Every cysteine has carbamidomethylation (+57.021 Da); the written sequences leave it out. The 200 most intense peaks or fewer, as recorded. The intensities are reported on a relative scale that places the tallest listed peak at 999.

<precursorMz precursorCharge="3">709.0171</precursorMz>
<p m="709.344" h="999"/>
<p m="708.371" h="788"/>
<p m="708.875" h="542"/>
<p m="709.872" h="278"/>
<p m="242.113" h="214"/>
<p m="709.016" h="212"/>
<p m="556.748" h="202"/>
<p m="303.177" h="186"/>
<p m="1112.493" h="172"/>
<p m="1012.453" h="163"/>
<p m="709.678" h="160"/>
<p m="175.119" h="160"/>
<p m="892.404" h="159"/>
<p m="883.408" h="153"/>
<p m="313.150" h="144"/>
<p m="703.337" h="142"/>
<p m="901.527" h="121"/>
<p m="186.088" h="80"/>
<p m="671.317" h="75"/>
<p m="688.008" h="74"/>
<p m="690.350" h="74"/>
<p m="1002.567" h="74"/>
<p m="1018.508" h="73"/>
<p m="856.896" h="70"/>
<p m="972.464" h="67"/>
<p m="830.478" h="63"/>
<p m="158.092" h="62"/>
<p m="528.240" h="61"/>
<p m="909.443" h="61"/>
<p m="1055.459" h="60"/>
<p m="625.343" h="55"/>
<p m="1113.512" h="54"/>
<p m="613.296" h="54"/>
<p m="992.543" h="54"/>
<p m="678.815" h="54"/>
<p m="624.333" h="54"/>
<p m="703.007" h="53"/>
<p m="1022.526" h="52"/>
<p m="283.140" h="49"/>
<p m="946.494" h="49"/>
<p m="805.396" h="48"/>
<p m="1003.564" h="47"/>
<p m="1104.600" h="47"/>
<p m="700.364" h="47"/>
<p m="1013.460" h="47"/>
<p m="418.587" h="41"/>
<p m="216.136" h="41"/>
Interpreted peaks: [(158.092, "y1-NH3"), (175.119, "y1"), (303.177, "y3"), (528.240, "y10++"), (556.748, "y11++"), (613.296, "y12++"), (671.317, "y19+++"), (678.815, "y13++"), (690.350, "y7"), (703.007, "prec-H2O+++"), (703.337, "prec-NH3+++"), (709.016, "prec+++"), (856.896, "y16++"), (892.404, "y9"), (1055.459, "y10"), (1112.493, "y11")]
Possible identities:
* INGKQEVMIGYSDSGKDAGR: 90%
Mods: none | Chemical formula: C88H145N27O32S | Precursor error: +1.2 ppm | Matched intensity: 27% | Bonds covered: 10 of 19 | Precursor neutral mass: 2124.029 Da | Residues whose order the peaks leave open: N2-K4, Q5-V7, S12-D13, S14-D17, A18-G19

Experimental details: Experimental condition: organism: Frankia alni; strain: ACN14a. Proteolysis: trypsin. MS/MS acquired on Q Exactive HF.